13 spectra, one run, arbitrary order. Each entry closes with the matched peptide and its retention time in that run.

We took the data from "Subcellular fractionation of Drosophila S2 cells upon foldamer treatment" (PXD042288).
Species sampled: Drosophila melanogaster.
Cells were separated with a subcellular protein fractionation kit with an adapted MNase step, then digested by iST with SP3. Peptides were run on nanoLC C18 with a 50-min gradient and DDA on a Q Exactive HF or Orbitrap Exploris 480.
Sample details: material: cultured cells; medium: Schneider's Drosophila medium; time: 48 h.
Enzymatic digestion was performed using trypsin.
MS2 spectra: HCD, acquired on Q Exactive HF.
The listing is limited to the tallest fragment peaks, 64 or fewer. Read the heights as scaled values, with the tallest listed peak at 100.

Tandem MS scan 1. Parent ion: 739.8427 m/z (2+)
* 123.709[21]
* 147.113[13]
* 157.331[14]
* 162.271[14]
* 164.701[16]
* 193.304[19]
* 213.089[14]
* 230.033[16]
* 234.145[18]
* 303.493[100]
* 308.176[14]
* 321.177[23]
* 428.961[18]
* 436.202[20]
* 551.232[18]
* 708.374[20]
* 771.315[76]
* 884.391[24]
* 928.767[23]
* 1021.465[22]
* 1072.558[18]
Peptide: ETVQHIGYDDSSK 99%
Peak labels: 147.113 -> y1 +K, 234.145 -> y2 +S, 321.177 -> y3 +S, 436.202 -> y4 +D, 551.232 -> y5 +D, 771.315 -> y7 +GY, 884.391 -> y8 +I, 1021.465 -> y9 +H, 708.374 -> b6, 213.089 -> b2-H2O
Eluted at 28.8 min

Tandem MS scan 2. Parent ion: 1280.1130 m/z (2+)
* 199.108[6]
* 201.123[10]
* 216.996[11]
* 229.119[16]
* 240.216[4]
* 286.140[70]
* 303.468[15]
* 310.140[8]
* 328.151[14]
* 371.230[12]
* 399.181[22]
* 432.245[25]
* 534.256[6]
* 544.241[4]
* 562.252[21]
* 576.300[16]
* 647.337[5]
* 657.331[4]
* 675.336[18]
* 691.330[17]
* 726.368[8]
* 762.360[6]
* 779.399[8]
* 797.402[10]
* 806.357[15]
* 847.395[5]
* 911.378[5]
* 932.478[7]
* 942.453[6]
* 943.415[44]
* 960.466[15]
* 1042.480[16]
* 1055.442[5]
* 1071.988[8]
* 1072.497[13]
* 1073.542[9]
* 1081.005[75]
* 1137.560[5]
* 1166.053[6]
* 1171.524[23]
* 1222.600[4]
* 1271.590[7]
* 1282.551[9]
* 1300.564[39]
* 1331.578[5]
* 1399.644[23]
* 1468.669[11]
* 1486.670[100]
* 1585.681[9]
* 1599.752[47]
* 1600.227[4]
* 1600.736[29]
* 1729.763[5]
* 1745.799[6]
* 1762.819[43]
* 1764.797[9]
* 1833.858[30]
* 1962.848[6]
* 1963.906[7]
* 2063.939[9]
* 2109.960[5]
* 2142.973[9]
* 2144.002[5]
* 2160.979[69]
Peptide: DLGLPTEAYISVEEVHDDGSPTSK 99%
Peak labels: 432.245 -> y4, 576.300 -> y6 +GS, 691.330 -> y7 +D, 806.357 -> y8 +D, 943.415 -> y9 +H, 1042.480 -> y10 +V, 1171.524 -> y11 +E, 1300.564 -> y12 +E, 1399.644 -> y13 +V, 1486.670 -> y14 +S, 1599.752 -> y15 +I, 1762.819 -> y16 +Y, 1833.858 -> y17 +A, 2063.939 -> y19 +TE, 2160.979 -> y20 +P, 1081.005 -> y20++, 1137.560 -> y21++ +L, 1166.053 -> y22++ +G, 1222.600 -> y23++ +L, 229.119 -> b2 +DL, 286.140 -> b3 +G, 726.368 -> b7, 797.402 -> b8 +A, 960.466 -> b9 +Y, 1073.542 -> b10 +I, 1282.551 -> y12-H2O, 1468.669 -> y14-H2O, 1745.799 -> y16-NH3, 2142.973 -> y20-H2O, 1071.988 -> y20-H2O++, 1072.497 -> y20-NH3++, 779.399 -> b8-H2O, 942.453 -> b9-H2O, 2109.960 -> b20-H2O, 201.123 -> a2, 932.478 -> a9, 1271.590 -> precursor-NH3++, 199.108 -> int PT, 310.140 -> int PTE-H2O, 328.151 -> int PTE, 562.252 -> int PTEAY, 675.336 -> int PTEAYI
Eluted at 56.4 min

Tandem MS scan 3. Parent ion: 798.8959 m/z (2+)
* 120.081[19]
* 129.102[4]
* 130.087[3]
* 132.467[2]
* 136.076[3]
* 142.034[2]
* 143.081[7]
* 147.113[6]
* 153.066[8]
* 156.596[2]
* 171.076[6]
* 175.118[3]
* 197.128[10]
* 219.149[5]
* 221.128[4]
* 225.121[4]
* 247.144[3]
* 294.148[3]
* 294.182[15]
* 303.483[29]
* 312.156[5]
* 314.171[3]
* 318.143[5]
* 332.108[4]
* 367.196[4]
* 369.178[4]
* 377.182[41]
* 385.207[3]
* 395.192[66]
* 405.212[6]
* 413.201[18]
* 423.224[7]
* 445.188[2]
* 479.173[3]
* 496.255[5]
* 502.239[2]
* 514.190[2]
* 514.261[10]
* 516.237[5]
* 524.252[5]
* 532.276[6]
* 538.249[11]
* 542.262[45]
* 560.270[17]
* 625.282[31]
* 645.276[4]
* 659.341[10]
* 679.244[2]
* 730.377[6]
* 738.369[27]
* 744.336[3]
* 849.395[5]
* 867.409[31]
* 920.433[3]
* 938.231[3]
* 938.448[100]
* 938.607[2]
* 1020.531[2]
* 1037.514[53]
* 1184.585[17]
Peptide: [Gln->pyro-Glu]-QISTFVAEISDEFK 99%
Peak labels: 147.113 -> y1 +K, 294.182 -> y2 +F, 423.224 -> y3 +E, 538.249 -> y4 +D, 625.282 -> y5 +S, 738.369 -> y6 +I, 867.409 -> y7 +E, 938.448 -> y8 +A, 1037.514 -> y9 +V, 1184.585 -> y10 +F, 225.121 -> b2 +[Gln->pyro-Glu]-QI, 312.156 -> b3 +S, 413.201 -> b4 +T, 560.270 -> b5 +F, 659.341 -> b6 +V, 730.377 -> b7 +A, 129.102 -> y1-H2O, 130.087 -> y1-NH3, 405.212 -> y3-H2O, 849.395 -> y7-H2O, 920.433 -> y8-H2O, 294.148 -> b3-H2O, 395.192 -> b4-H2O, 542.262 -> b5-H2O, 197.128 -> a2, 385.207 -> a4, 532.276 -> a5, 219.149 -> int FV-CO, 247.144 -> int FV, 314.171 -> int AEI, 332.108 -> int SDE, 479.173 -> int SDEF, 120.081 -> immonium F
Eluted at 65.0 min

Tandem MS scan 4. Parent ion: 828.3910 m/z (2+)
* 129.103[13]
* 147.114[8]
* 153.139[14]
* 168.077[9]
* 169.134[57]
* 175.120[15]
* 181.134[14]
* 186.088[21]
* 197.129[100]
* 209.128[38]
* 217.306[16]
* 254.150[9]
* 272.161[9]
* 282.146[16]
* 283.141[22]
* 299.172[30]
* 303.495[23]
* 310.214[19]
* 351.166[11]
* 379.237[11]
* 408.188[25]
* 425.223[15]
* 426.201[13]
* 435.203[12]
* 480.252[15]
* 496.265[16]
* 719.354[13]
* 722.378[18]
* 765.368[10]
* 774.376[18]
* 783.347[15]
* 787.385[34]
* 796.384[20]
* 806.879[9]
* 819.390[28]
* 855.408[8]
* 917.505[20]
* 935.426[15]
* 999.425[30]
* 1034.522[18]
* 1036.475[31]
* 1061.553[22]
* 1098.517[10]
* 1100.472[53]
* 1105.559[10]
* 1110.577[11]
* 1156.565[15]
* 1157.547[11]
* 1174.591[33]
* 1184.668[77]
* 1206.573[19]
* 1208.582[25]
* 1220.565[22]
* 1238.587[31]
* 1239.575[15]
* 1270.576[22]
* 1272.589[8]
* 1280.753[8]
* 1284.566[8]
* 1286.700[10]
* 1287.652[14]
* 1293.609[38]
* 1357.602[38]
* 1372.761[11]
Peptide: QGISGLTTDFM[Oxidation]NAER 99%
Peak labels: 175.120 -> y1 +R, 783.347 -> y6, 999.425 -> y8 +TD, 1100.472 -> y9 +T, 1270.576 -> y11 +GL, 1357.602 -> y12 +S, 186.088 -> b2 +QG, 299.172 -> b3 +I, 935.426 -> y8-CH4SO, 1036.475 -> y9-CH4SO, 1206.573 -> y11-CH4SO, 1293.609 -> y12-CH4SO, 168.077 -> b2-H2O, 282.146 -> b3-NH3, 426.201 -> b5-NH3, 819.390 -> precursor-H2O++, 254.150 -> int GLT-H2O, 272.161 -> int GLT
Eluted at 48.5 min

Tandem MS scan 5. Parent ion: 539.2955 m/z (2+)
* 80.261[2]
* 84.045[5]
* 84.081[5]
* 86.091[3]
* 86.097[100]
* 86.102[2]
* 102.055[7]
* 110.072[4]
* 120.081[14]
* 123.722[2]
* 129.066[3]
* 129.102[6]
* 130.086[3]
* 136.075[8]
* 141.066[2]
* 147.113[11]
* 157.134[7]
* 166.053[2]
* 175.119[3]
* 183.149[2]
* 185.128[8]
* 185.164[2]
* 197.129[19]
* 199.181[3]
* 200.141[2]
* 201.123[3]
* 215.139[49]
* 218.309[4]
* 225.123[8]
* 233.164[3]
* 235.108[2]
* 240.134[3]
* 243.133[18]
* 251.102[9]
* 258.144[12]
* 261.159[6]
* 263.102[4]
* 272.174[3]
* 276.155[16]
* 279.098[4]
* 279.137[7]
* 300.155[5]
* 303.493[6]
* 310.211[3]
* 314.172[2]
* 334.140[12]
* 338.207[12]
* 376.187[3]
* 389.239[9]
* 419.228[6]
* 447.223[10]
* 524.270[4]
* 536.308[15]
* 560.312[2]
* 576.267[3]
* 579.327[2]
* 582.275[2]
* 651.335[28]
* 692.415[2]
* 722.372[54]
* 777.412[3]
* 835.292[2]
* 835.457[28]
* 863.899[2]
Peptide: ELLADFIEK 99%
Peak labels: 147.113 -> y1 +K, 276.155 -> y2 +E, 389.239 -> y3 +I, 536.308 -> y4 +F, 651.335 -> y5 +D, 722.372 -> y6 +A, 835.457 -> y7 +L, 243.133 -> b2 +EL, 129.102 -> y1-H2O, 130.086 -> y1-NH3, 258.144 -> y2-H2O, 225.123 -> b2-H2O, 338.207 -> b3-H2O, 524.270 -> b5-H2O, 102.055 -> a1, 215.139 -> a2, 157.134 -> int LA-CO, 185.128 -> int LA, 233.164 -> int FI-CO, 235.108 -> int DF-CO, 261.159 -> int FI, 263.102 -> int DF, 300.155 -> int LAD, 334.140 -> int ADF, 376.187 -> int DFI, 447.223 -> int LADF, 84.045 -> immonium E-H2O, 84.081 -> immonium K-NH3, 86.097 -> immonium L/I, 120.081 -> immonium F
Eluted at 55.0 min

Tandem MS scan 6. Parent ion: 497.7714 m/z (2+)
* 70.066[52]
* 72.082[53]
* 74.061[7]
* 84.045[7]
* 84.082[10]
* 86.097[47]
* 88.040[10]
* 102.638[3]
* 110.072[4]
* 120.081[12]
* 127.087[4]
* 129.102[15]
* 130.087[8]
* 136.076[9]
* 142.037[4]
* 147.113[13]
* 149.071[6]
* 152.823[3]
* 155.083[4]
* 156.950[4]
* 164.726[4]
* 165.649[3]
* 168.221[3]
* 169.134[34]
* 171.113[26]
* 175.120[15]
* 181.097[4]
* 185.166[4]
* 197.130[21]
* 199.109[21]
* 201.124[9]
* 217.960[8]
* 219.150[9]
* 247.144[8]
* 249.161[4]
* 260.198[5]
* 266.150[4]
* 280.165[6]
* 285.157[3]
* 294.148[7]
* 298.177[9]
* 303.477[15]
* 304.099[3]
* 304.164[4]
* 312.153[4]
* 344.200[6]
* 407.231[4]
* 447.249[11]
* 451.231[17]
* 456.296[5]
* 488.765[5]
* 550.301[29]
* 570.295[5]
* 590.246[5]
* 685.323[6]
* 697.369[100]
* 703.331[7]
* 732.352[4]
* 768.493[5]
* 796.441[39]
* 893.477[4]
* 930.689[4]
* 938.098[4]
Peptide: TPVFVFER 99%
Peak labels: 175.120 -> y1 +R, 304.164 -> y2 +E, 451.231 -> y3 +F, 550.301 -> y4 +V, 697.369 -> y5 +F, 796.441 -> y6 +V, 447.249 -> y7++ +P, 199.109 -> b2 +TP, 298.177 -> b3 +V, 181.097 -> b2-H2O, 280.165 -> b3-H2O, 74.061 -> a1, 171.113 -> a2, 488.765 -> precursor-H2O++, 169.134 -> int PV-CO, 197.130 -> int PV, 219.150 -> int VF-CO, 247.144 -> int VF, 344.200 -> int PVF, 70.066 -> immonium P, 72.082 -> immonium V, 84.045 -> immonium E-H2O, 120.081 -> immonium F
Eluted at 48.0 min

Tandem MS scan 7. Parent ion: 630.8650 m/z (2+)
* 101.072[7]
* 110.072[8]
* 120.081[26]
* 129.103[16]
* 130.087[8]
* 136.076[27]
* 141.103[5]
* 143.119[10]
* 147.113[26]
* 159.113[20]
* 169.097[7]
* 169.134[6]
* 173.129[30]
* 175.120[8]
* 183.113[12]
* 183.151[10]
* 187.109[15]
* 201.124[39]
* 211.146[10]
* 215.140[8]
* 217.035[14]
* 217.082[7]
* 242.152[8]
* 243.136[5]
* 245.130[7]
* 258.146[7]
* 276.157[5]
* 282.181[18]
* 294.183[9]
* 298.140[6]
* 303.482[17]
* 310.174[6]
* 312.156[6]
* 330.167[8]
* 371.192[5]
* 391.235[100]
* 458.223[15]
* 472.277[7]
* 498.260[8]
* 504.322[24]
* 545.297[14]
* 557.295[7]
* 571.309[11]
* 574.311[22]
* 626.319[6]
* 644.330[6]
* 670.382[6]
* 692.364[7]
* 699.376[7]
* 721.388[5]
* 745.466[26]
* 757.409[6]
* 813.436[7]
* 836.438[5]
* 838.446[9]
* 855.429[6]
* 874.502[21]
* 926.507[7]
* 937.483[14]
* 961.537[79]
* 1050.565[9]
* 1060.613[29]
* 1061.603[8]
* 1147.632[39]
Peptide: ISVSELQIPFK 99%
Peak labels: 147.113 -> y1 +K, 294.183 -> y2 +F, 391.235 -> y3 +P, 504.322 -> y4 +I, 745.466 -> y6 +LQ, 874.502 -> y7 +E, 961.537 -> y8 +S, 1060.613 -> y9 +V, 1147.632 -> y10 +S, 574.311 -> y10++, 201.124 -> b2 +IS, 757.409 -> b7, 129.103 -> y1-H2O, 130.087 -> y1-NH3, 183.113 -> b2-H2O, 282.181 -> b3-H2O, 498.260 -> b5-H2O, 173.129 -> a2, 159.113 -> int SV-CO, 169.097 -> int SV-H2O, 183.151 -> int IP-CO, 187.109 -> int SV, 211.146 -> int IP, 215.140 -> int EL-CO, 217.082 -> int SE, 242.152 -> int LQ, 243.136 -> int EL, 245.130 -> int PF, 312.156 -> int SEL-H2O, 330.167 -> int SEL, 371.192 -> int ELQ, 458.223 -> int SELQ, 101.072 -> immonium Q, 120.081 -> immonium F
Eluted at 57.1 min

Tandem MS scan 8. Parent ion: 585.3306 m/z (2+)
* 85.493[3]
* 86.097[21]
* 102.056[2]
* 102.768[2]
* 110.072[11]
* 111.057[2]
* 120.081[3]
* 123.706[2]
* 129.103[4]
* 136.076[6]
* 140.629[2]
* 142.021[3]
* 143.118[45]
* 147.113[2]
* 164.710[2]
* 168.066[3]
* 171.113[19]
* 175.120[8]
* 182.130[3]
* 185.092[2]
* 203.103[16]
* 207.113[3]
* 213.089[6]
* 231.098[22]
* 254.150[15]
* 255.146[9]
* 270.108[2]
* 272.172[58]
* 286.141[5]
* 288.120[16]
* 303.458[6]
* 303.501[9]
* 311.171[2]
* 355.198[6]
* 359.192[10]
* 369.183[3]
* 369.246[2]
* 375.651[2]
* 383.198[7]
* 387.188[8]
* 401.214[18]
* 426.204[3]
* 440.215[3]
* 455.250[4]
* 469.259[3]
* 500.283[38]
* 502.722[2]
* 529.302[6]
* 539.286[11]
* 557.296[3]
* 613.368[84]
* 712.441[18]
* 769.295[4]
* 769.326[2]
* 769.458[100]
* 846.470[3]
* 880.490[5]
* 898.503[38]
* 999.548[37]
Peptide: GITEGVIVEPR 99%
Peak labels: 175.120 -> y1 +R, 272.172 -> y2 +P, 401.214 -> y3 +E, 500.283 -> y4 +V, 613.368 -> y5 +I, 712.441 -> y6 +V, 999.548 -> y9 +TEG, 171.113 -> b2 +GI, 557.296 -> b6, 255.146 -> y2-NH3, 254.150 -> b3-H2O, 383.198 -> b4-H2O, 440.215 -> b5-H2O, 539.286 -> b6-H2O, 880.490 -> b9-H2O, 143.118 -> a2, 529.302 -> a6, 203.103 -> int TE-CO, 213.089 -> int TE-H2O, 231.098 -> int TE, 270.108 -> int TEG-H2O, 286.141 -> int EGV, 288.120 -> int TEG, 387.188 -> int TEGV, 86.097 -> immonium L/I, 102.056 -> immonium E
Eluted at 41.7 min

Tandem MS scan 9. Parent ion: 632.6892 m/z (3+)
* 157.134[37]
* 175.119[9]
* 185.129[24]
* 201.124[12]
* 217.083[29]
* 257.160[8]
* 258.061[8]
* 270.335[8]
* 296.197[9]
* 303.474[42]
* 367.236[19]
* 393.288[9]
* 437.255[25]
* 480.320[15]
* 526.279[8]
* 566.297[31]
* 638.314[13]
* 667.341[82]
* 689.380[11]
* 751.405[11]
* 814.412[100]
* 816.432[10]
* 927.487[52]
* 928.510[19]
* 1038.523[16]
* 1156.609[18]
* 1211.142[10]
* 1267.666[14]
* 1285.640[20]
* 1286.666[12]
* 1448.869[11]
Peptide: ALLSIIETQLFTEYVR 99%
Peak labels: 175.119 -> y1 +R, 437.255 -> y3 +YV, 566.297 -> y4 +E, 667.341 -> y5 +T, 814.412 -> y6 +F, 927.487 -> y7 +L, 1156.609 -> y9 +TQ, 1285.640 -> y10 +E, 185.129 -> b2 +AL, 257.160 -> y2-NH3, 1038.523 -> y8-NH3, 367.236 -> b4-H2O, 480.320 -> b5-H2O, 157.134 -> a2, 201.124 -> int LS
Eluted at 64.6 min

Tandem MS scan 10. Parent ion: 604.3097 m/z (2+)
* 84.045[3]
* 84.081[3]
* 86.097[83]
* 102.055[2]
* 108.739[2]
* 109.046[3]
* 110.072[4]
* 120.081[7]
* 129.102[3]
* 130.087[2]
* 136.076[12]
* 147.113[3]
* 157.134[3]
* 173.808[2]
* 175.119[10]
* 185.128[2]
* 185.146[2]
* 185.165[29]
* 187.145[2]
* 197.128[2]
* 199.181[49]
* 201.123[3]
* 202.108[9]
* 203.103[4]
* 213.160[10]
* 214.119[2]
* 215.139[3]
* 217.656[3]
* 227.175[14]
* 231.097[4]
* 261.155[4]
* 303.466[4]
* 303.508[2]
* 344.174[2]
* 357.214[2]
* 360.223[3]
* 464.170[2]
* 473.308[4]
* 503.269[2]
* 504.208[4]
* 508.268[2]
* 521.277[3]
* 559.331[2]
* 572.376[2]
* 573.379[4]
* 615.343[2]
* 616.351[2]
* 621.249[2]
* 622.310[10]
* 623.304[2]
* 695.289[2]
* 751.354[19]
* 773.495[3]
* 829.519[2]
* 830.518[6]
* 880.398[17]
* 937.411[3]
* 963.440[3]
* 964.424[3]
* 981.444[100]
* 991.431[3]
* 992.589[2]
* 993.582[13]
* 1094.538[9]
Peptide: IITEENFWR 99%
Peak labels: 175.119 -> y1 +R, 508.268 -> y3 +FW, 622.310 -> y4 +N, 751.354 -> y5 +E, 880.398 -> y6 +E, 981.444 -> y7 +T, 1094.538 -> y8 +I, 227.175 -> b2 +II, 344.174 -> y2-NH3, 963.440 -> y7-H2O, 964.424 -> y7-NH3, 199.181 -> a2, 187.145 -> int IT-CO, 197.128 -> int IT-H2O, 203.103 -> int TE-CO, 215.139 -> int IT, 231.097 -> int TE, 84.045 -> immonium E-H2O, 86.097 -> immonium L/I, 102.055 -> immonium E, 120.081 -> immonium F
Looks chimeric with: VIYGSLVLVNK, charge 2, m/z 602.87; its peaks: 147.113 -> y1, 213.160 -> b2, 261.155 -> y2, 360.223 -> y3, 473.308 -> y4, 572.376 -> y5, 829.519 -> y8
Eluted at 49.8 min

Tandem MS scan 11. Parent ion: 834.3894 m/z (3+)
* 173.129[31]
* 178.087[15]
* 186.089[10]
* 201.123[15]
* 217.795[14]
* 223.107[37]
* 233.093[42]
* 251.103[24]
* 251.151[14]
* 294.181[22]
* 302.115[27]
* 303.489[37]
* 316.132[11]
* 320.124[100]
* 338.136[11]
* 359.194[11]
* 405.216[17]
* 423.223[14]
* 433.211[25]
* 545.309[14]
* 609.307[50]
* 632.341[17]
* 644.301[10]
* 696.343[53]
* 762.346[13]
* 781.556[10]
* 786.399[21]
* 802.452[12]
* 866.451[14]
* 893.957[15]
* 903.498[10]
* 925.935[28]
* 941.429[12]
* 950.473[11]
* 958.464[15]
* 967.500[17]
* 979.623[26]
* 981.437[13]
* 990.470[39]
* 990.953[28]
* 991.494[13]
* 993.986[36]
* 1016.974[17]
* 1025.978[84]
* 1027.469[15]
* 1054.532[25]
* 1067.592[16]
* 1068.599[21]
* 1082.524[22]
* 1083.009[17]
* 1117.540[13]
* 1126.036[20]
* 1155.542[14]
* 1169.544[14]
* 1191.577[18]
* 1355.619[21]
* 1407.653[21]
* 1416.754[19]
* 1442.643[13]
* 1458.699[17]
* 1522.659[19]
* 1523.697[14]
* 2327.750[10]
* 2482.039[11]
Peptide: YSSIAENTLDTDHSTGISPAM[Oxidation]FK 99%
Peak labels: 294.181 -> y2 +FK, 609.307 -> y5 +PAM[Oxidation], 696.343 -> y6 +S, 405.216 -> y7++ +I, 866.451 -> y8 +G, 967.500 -> y9 +T, 1054.532 -> y10 +S, 1191.577 -> y11 +H, 1407.653 -> y13 +TD, 1522.659 -> y14 +D, 925.935 -> y17++ +NTL, 990.470 -> y18++ +E, 1025.978 -> y19++ +A, 1082.524 -> y20++ +I, 1126.036 -> y21++ +S, 1169.544 -> y22++ +S, 251.103 -> b2 +YS, 338.136 -> b3 +S, 545.309 -> y5-CH4SO, 632.341 -> y6-CH4SO, 802.452 -> y8-CH4SO, 903.498 -> y9-CH4SO, 950.473 -> y9-NH3, 1458.699 -> y14-CH4SO, 958.464 -> y18-CH4SO++, 981.437 -> y18-H2O++, 1016.974 -> y19-H2O++, 1117.540 -> y21-NH3++, 233.093 -> b2-H2O, 320.124 -> b3-H2O, 433.211 -> b4-H2O, 223.107 -> a2, 173.129 -> int SI-CO, 201.123 -> int SI, 316.132 -> int PAM[Oxidation], 359.194 -> int SSIA
Eluted at 47.3 min

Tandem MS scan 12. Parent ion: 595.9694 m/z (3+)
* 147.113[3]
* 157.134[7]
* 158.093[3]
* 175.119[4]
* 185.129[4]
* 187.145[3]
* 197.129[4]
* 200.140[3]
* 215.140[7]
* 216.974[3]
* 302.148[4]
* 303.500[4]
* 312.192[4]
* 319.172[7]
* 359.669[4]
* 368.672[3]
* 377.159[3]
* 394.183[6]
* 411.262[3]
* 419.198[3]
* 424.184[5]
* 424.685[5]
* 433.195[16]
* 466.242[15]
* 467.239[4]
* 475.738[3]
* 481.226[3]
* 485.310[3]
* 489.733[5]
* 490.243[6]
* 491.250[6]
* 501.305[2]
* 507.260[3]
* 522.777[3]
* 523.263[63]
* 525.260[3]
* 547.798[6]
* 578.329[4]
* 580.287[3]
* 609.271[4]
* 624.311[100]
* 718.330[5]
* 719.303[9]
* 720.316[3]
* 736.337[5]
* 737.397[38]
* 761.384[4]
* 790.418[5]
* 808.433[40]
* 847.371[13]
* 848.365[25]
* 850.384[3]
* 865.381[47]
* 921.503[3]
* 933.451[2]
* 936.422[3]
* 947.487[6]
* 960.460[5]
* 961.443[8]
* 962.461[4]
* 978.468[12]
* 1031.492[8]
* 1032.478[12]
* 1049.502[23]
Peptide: QQHLNDEIAITGFSGR 99%
Peak labels: 175.119 -> y1 +R, 319.172 -> y3 +SG, 466.242 -> y4 +F, 523.263 -> y5 +G, 624.311 -> y6 +T, 737.397 -> y7 +I, 808.433 -> y8 +A, 394.183 -> b3 +QQH, 736.337 -> b6 +LND, 368.672 -> b6++, 865.381 -> b7 +E, 433.195 -> b7++, 978.468 -> b8 +I, 489.733 -> b8++, 1049.502 -> b9 +A, 525.260 -> b9++, 158.093 -> y1-NH3, 302.148 -> y3-NH3, 790.418 -> y8-H2O, 377.159 -> b3-NH3, 490.243 -> b4-NH3, 718.330 -> b6-H2O, 719.303 -> b6-NH3, 359.669 -> b6-H2O++, 847.371 -> b7-H2O, 848.365 -> b7-NH3, 424.184 -> b7-H2O++, 424.685 -> b7-NH3++, 960.460 -> b8-H2O, 961.443 -> b8-NH3, 481.226 -> b8-NH3++, 1031.492 -> b9-H2O, 1032.478 -> b9-NH3, 157.134 -> int IA-CO, 185.129 -> int IA, 187.145 -> int IT-CO, 197.129 -> int IT-H2O, 215.140 -> int IT
Eluted at 45.0 min

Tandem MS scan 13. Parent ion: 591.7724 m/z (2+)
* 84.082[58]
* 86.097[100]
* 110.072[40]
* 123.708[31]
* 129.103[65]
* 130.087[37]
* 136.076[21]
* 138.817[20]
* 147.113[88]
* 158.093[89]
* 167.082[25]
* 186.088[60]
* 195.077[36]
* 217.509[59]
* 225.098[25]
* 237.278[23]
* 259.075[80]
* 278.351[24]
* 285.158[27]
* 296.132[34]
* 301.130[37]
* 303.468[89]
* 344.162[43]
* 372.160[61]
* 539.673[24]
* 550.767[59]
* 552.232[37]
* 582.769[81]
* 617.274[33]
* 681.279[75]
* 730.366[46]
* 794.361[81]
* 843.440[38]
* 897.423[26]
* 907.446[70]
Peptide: QM[Oxidation]ILEEM[Oxidation]EK 99%
Peak labels: 147.113 -> y1 +K, 552.232 -> y4 +EM[Oxidation]E, 681.279 -> y5 +E, 794.361 -> y6 +L, 907.446 -> y7 +I, 129.103 -> y1-H2O, 130.087 -> y1-NH3, 617.274 -> y5-CH4SO, 730.366 -> y6-CH4SO, 259.075 -> b2-NH3, 372.160 -> b3-NH3, 582.769 -> precursor-H2O++, 84.082 -> immonium K-NH3, 86.097 -> immonium L/I
Eluted at 29.5 min